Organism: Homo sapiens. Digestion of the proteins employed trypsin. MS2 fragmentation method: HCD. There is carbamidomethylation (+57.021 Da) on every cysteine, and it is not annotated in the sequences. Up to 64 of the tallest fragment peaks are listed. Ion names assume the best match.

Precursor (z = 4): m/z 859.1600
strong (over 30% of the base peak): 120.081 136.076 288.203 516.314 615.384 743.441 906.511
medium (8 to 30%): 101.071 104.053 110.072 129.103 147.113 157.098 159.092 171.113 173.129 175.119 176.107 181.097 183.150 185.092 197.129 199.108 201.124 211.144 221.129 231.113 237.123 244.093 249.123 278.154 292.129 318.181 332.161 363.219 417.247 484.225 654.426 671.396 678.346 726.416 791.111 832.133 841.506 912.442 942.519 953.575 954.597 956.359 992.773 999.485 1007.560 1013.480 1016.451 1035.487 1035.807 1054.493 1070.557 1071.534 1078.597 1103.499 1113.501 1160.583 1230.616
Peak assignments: 101.071 [imm Q], 104.053 [imm M], 110.072 [imm H], 120.081 [imm F], 136.076 [imm Y], 171.113 [PT-CO internal], 175.119 [y1], 181.097 [PT-H2O internal], 183.150 [PI-CO internal], 199.108 [PT internal], 211.144 [PI internal], 221.129 [a2], 231.113 [b2-H2O], 244.093 [DQ internal], 249.123 [b2], 288.203 [y2], 292.129 [YQ internal], 363.219 [y6-H2O^2+], 417.247 [y3], 516.314 [y4], 615.384 [y5], 726.416 [y6-NH3], 743.441 [y6], 906.511 [y7], 956.359 [b8], 1007.560 [y8], 1078.597 [y9], 1103.499 [b19-H2O^2+], 1230.616 [y21-NH3^2+]
Leading candidate: FTYDQDGEPIQTFHFQAPTMATYQVVELR as its M+1 isotope
P(correct): 85%
Mods: none
Molecular formula: C156H226N38O48S
Share of listed intensity explained: 67%
Bond coverage: 11 of 28
Taxon: Homo sapiens
Measured neutral mass: 3432.611 Da (M+1 peak)